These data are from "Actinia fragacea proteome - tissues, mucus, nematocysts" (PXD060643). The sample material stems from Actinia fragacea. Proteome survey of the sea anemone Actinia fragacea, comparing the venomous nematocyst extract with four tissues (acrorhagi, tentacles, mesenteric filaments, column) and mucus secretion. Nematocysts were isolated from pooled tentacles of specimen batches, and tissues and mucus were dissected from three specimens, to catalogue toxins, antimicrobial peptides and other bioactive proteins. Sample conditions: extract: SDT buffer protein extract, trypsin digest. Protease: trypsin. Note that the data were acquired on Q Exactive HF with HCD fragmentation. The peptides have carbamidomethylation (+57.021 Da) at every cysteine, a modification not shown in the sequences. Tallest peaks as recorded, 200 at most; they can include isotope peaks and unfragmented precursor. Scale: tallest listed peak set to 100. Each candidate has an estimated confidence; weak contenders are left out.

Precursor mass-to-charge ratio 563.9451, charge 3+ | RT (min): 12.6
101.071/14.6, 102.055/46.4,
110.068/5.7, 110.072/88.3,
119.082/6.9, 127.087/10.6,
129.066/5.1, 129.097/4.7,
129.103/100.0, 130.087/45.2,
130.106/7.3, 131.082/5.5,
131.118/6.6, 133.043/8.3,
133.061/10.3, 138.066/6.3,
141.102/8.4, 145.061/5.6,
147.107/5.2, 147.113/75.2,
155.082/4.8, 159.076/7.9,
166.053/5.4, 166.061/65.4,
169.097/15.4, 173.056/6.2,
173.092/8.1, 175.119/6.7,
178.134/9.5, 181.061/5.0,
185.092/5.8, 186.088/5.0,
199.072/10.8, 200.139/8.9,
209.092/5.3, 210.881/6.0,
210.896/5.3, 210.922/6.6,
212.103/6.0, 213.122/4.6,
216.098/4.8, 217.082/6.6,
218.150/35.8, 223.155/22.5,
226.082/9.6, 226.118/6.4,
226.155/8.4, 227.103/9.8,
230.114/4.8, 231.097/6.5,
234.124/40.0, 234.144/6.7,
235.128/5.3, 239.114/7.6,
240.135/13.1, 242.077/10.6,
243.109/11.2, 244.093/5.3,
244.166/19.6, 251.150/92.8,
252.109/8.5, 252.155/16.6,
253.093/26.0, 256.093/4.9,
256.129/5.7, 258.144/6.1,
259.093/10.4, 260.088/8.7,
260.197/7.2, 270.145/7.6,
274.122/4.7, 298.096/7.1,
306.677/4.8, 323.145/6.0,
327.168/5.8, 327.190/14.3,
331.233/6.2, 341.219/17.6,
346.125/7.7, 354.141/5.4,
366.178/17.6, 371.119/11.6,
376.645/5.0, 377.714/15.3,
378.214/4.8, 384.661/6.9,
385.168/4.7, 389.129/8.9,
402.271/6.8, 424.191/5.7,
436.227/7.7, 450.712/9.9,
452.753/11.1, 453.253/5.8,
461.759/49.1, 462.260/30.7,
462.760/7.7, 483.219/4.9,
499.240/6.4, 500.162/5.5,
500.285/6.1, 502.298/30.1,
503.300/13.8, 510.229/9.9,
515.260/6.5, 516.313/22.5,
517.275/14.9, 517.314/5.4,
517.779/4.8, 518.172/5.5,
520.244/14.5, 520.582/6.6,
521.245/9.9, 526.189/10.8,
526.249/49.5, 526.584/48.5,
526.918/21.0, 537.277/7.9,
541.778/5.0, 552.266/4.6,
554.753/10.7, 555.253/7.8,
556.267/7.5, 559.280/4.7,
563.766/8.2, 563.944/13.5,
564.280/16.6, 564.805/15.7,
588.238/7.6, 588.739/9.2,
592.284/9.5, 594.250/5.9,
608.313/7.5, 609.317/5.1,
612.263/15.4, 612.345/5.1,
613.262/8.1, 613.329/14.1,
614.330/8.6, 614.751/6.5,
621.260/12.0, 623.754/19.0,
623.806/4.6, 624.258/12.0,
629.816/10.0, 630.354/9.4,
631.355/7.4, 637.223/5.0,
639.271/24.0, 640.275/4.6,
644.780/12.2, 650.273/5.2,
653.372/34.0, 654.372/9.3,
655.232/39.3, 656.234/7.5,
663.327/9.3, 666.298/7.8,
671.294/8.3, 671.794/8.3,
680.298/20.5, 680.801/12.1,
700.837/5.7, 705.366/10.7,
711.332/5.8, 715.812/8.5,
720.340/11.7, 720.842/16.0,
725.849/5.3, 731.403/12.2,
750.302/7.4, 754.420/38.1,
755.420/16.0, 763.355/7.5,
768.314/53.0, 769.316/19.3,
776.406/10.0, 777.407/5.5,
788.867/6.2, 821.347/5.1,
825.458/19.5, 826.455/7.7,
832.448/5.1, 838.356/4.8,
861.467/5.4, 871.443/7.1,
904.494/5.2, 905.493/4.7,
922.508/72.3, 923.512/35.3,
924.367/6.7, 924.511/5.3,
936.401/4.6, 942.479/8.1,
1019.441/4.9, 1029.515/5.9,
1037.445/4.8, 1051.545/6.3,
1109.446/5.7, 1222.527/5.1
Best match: IHDGSEEPATHNALAK
Match probability: 99%
Chemical formula: C71H112N22O26
Matched intensity: 63%
Bond coverage: 15 of 15
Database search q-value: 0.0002
Protein match: Clathrin heavy chain (LOC116303332, A0A6P8IR16)
Position in protein: 867-882
Precursor neutral mass: 1688.813 Da
Peak assignments: {"129.103": "y1-H2O", "251.150": "b2", "110.072": "imm(H)", "147.113": "y1", "922.508": "y9", "768.314": "b7", "526.249": "y15+++", "461.759": "y9++", "526.584": "y15+++ M+1", "102.055": "imm(E)", "130.087": "y1-NH3", "754.420": "y7", "218.150": "y2", "923.512": "y9 M+1", "653.372": "y6", "462.260": "y9++ M+1", "253.093": "internal-HD", "639.271": "b6", "223.155": "a2", "516.313": "y5", "526.918": "y15+++ M+2", "680.298": "b13++", "825.458": "y8", "769.316": "b7 M+1", "366.178": "b3", "252.155": "b2 M+1", "564.280": "parent+++ M+1", "720.842": "y14++ M+1", "755.420": "y7 M+1", "169.097": "internal-PA", "377.714": "y7++", "517.275": "y10-H2O++", "327.190": "y6++", "563.944": "parent+++", "644.780": "b12++", "680.801": "b13++ M+1", "621.260": "b6-H2O", "720.340": "y14++", "452.753": "y9-H2O++", "199.072": "internal-SE-H2O", "242.077": "internal-DGS-H2O", "259.093": "internal-EE", "521.245": "internal-PATHN", "510.229": "b5", "227.103": "internal-EP", "592.284": "internal-PATHNA", "654.372": "y6 M+1", "389.129": "internal-DGSE", "200.139": "y2-H2O", "260.088": "internal-DGS", "252.109": "internal-HN", "141.102": "internal-PA-CO", "671.294": "b13-H2O++", "671.794": "b13-H2O++ M+1", "173.092": "internal-AT", "826.455": "y8 M+1", "436.227": "internal-HNAL", "346.125": "internal-SEE", "462.760": "y9++ M+2", "239.114": "internal-TH", "270.145": "internal-PAT", "763.355": "b15-H2O++", "750.302": "b7-H2O", "130.106": "y1-H2O M+1", "384.661": "b7++", "402.271": "y4", "217.082": "internal-SE", "231.097": "internal-EE-CO", "1051.545": "y10", "173.056": "internal-DG", "331.233": "y3", "788.867": "y15++", "323.145": "internal-HNA", "212.103": "b4++", "453.253": "y9-H2O++ M+1", "711.332": "y14-H2O++", "424.191": "internal-ATHN", "145.061": "internal-GS", "517.314": "y5 M+1", "924.511": "y9 M+2", "209.092": "internal-EP-H2O", "904.494": "y9-H2O", "186.088": "internal-NA", "1019.441": "b10-H2O", "1037.445": "b10", "517.779": "y10-H2O++ M+1", "155.082": "internal-AT-H2O", "378.214": "y7++ M+1", "905.493": "y9-H2O M+1", "936.401": "b9", "640.275": "b6 M+1"}